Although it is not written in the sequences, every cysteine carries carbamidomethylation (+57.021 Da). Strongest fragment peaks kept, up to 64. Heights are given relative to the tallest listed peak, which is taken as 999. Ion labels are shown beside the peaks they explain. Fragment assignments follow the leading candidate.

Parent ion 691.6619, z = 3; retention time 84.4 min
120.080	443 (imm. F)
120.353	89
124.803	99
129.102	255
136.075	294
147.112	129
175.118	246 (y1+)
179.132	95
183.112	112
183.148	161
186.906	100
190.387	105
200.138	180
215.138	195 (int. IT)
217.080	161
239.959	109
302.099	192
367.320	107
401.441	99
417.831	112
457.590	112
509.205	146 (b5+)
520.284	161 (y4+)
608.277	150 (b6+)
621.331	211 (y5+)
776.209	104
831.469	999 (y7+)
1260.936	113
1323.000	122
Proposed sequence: EHNGAVSGM[Oxidation]EDVPITPFTR
Estimated probability: 90%
Modifications: oxidation on M9 | Calculated mass: 2071.9633 Da | Precursor mass error: +0.3 ppm | Cleavages seen: 6 of 18 | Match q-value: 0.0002 | Precursor neutral mass: 2071.964 Da | Stretches of unproven order: E1-A5, S7-V12, P13-I14, P16-T18

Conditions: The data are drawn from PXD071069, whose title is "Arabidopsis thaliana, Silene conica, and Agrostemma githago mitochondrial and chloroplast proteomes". Conditions of this sample: organism: Arabidopsis thaliana; strain: Col-0; material: purified chloroplasts from rosette leaves; time: about 9 weeks after sowing; medium: potting mix, short day (10 h light); extract: PreOmics iST lysis, S-trap tryptic digest. Cleavage enzyme: trypsin. Data were collected with HCD fragmentation on Q Exactive HF.